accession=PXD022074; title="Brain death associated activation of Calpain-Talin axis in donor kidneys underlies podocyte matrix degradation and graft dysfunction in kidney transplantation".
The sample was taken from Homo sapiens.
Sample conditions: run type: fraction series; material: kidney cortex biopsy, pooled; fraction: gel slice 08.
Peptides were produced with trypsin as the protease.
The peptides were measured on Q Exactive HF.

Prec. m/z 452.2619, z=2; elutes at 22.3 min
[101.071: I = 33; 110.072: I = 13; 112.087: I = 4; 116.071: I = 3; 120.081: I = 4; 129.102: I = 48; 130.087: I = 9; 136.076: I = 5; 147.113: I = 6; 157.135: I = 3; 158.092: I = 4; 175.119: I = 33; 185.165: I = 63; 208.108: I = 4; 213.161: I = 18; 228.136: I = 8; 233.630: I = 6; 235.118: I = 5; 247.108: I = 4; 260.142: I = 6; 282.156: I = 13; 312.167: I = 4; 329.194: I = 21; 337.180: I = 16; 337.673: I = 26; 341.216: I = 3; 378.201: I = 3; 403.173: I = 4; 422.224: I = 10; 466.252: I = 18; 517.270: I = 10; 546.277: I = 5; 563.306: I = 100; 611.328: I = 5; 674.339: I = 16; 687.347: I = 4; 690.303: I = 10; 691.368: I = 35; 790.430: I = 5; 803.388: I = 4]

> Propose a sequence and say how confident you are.
LVQPHGPR (confident)

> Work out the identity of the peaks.
101.071 [immonium Q] | 110.072 [immonium H] | 112.087 [immonium R-NH3] | 158.092 [y1-NH3+] | 175.119 [y1+] | 185.165 [a2+] | 213.161 [b2+] | 228.136 [internal-VQ] | 233.630 [y4++] | 235.118 [internal-PH] | 282.156 [y5++] | 312.167 [y3-NH3+] | 329.194 [y3+] | 337.673 [y6-NH3++] | 341.216 [b3+] | 466.252 [y4+] | 546.277 [y5-NH3+] | 563.306 [y5+] | 674.339 [y6-NH3+] | 691.368 [y6+] | 790.430 [y7+]